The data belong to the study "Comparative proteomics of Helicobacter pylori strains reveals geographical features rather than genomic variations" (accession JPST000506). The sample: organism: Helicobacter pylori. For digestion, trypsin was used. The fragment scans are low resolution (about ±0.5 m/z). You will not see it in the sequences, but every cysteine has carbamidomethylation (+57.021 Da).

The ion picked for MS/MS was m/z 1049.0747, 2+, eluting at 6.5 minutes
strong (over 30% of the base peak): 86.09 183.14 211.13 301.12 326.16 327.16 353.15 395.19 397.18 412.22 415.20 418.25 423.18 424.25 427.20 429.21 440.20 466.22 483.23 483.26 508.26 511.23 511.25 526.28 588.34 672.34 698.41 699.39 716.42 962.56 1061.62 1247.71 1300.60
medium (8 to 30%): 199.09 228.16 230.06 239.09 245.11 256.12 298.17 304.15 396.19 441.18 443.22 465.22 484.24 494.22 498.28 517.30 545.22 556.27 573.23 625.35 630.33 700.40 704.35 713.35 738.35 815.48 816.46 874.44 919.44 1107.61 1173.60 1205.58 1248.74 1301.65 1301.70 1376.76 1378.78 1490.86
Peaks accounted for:
imm(L/I)	86.09
a2	183.14
b2	211.13
a3	298.17
b3	326.16
a4	412.22
y4	418.25
b4-NH3	423.18
b4	440.20
b4 iso1	441.18
a5	483.26
b5-NH3	494.22
b5	511.23
y6	588.34
b7-NH3	704.35
y7	716.42
y8	815.48
b9-H2O	919.44
y9	962.56
y10	1061.62
a11	1107.61
y12	1247.71
y12 iso1	1248.74
y13	1376.76
Best candidate: PLDNAPLESVVFVQGLGTLK (firm, 99%)
Elemental formula: C96H157N23O29
Theoretical neutral mass: 2096.1518 Da
Precursor mass error: -8.1 ppm
Share of listed intensity explained: 46%
Bond coverage: 12 of 19
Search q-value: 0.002
Protein match: Glycine--tRNA ligase beta subunit (glyS, P56454)
Residues: 352-371
Measured neutral mass: 2096.135 Da
Residues the ladder does not order: P1-L2, P6-L7, S9-V10, G15-L16, G17-K20